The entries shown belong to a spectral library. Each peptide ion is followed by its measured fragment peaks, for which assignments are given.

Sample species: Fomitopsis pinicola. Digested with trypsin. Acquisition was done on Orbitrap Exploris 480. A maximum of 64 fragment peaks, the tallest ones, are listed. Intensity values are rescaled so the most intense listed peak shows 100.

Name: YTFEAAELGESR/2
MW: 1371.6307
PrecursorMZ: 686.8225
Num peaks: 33
120.08 39 imm F
129.10 16
132.51 11
136.08 35 imm Y
142.04 9
175.12 16 y1
178.05 19
192.10 15
221.13 14
226.54 100
226.57 40
237.12 32 a2
247.11 27 b2-H2O
249.13 15
262.15 18 y2
263.16 10
265.12 12 b2
277.12 17 int FE
281.16 9
335.52 9
364.94 10
394.18 13 b3-H2O
432.96 10
448.21 20 y4
561.30 15 y5
579.79 13
690.34 27 y6
761.37 32 y7
832.41 49 y8
946.52 14
961.46 42 y9
1108.53 43 y10
1220.07 11
Reliability: 99%

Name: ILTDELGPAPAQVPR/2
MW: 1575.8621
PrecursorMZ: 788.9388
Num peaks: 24
120.08 11
139.87 13
144.38 10
151.20 11
175.12 13 y1
199.18 20 a2
217.08 11
226.53 55
226.57 49
227.18 14 b2
261.16 10
272.17 14 y2
346.13 12
420.72 10
459.21 22
667.39 26 y6
680.82 11
762.39 15
835.48 73 y8
836.49 23
892.50 100 y9
1005.58 30 y10
1171.93 12
1350.71 14 y13
Reliability: 99%

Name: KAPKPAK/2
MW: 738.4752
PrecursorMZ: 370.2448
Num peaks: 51
129.05 13
129.10 74 y1-H2O
130.09 5 y1-NH3
141.10 2
147.07 6
147.11 10 y1
149.05 2
155.12 10
167.06 2
169.10 3
175.12 3
182.13 3 b2-H2O
183.11 6 b2-NH3
187.11 2
188.88 1
200.14 6 b2
218.15 3 y2
226.15 9
226.54 8
226.57 7
249.15 2
261.67 1 b5 2+
267.00 6
268.98 6
270.68 6 y5 2+
281.05 2
285.01 100
292.91 2
297.19 8 b3
299.06 6
306.20 2 y6 2+
315.20 40 y3
325.19 2
326.75 1
339.04 2
339.85 2
350.88 2
352.87 6
355.07 73
356.82 1
361.73 8 precursor-NH3 2+
373.08 2
394.24 2 int APKP
425.29 2 b4
443.30 3 y4
522.33 3
540.00 1
540.35 30 y5
593.38 2 b6
594.37 2
611.39 17 y6
Reliability: 99%

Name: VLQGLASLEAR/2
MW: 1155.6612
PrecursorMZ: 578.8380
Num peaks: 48
120.08 9
129.10 27
130.09 9
136.08 11
147.11 21
149.05 27
159.08 20
167.06 29
175.12 15 y1
185.16 53 a2
187.14 6
202.85 6
213.16 23 b2
221.09 12
222.08 15
226.55 100
239.09 32
242.15 8 int GLA
246.16 11 y2
282.14 10
285.01 27
286.01 15
299.06 24
299.17 9 int LQG
355.07 52
356.07 66
357.07 42
359.03 11
398.22 8
398.71 9
400.98 9
418.99 16
463.76 28 y9-H2O 2+
475.01 9
485.27 34
520.79 11 y10-NH3 2+
575.32 29 y5
646.35 47 y6
759.45 13 y7
772.38 14
816.46 78 y8
817.45 41
823.42 8
896.42 7
927.49 15 y9-NH3
944.51 51 y9
969.53 13
1009.47 7
Reliability: 99%